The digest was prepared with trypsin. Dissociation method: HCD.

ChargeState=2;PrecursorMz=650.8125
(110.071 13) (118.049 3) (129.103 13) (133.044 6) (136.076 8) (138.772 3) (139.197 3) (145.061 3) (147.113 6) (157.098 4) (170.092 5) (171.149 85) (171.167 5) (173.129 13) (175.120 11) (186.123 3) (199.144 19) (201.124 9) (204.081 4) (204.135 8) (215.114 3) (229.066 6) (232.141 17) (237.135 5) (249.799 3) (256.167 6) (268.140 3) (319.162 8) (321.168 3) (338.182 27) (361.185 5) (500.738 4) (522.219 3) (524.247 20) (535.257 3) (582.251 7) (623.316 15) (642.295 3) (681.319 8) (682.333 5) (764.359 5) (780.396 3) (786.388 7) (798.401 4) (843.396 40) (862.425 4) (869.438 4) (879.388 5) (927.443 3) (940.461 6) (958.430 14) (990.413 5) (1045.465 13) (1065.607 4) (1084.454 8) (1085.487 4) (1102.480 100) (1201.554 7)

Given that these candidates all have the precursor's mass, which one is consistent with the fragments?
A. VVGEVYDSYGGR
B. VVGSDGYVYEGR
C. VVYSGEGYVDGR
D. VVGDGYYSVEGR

It is B, VVGSDGYVYEGR. Ion matches (b and y): 7 for A, 13 for B, 5 for C and 8 for D.

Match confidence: 0.99
Peak annotations: 129.103 (int VG-CO), 136.076 (immonium Y), 145.061 (int GS), 157.098 (int VG), 171.149 (a2), 175.120 (y1), 199.144 (b2), 215.114 (y2-NH3), 232.141 (y2), 256.167 (b3), 361.185 (y3), 524.247 (y4), 623.316 (y5), 642.295 (precursor-NH3²⁺), 786.388 (y6), 843.396 (y7), 958.430 (y8), 1045.465 (y9), 1102.480 (y10), 1201.554 (y11)